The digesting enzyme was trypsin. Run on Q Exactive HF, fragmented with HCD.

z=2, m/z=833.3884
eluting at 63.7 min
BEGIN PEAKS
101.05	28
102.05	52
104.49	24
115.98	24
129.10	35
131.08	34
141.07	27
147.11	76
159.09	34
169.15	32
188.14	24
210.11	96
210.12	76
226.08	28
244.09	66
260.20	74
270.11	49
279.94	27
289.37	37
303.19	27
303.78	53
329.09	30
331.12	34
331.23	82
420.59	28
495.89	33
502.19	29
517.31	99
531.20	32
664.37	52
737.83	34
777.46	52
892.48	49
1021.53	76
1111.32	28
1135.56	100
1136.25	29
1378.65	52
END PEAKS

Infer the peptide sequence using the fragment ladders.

In neutral form, the 2+ precursor at m/z 833.3884 has a mass of 1664.762 Da.

y ions in order from the C-terminus, measured from water plus a proton (19.018):
y1 147.11: +128.09 = K
y2 260.20: +113.09 = L/I
y3 331.23: +71.03 = A
y4 517.31: +186.08 = W
y5 664.37: +147.06 = F
y6 777.46: +113.09 = L/I
y7 892.48: +115.02 = D
y8 1021.53: +129.05 = E
y9 1135.56: +114.03 = N
y11 1378.65: +243.09 = a gap (could be D + Q, or E + N, or G + W, in either order)
Step from the final y ion to the whole peptide (MH+): 287.12 = a gap (could be T + W, in either order)

Result: [gap 287.12][gap 243.09]NEDLFWALK, incomplete where a mass is shown. Leu and Ile weigh the same, so both are written L.

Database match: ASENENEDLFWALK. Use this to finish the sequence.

The gap of 287.12 is ASE, calculated 287.112.
The gap of 243.09 is NE, calculated 243.086.
The whole peptide comes to 1664.768 Da, against 1664.762 measured.

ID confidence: secure
Marked peaks:
* 102.05 = imm(E)
* 129.10 = y1-H2O
* 131.08 = a2
* 141.07 = b2-H2O
* 147.11 = y1
* 159.09 = imm(W)
* 226.08 = int EN-H2O
* 244.09 = int EN
* 260.20 = y2
* 270.11 = b3-H2O
* 331.12 = int SEN
* 331.23 = y3
* 517.31 = y4
* 531.20 = b5
* 664.37 = y5
* 777.46 = y6
* 892.48 = y7
* 1021.53 = y8
* 1135.56 = y9
* 1378.65 = y11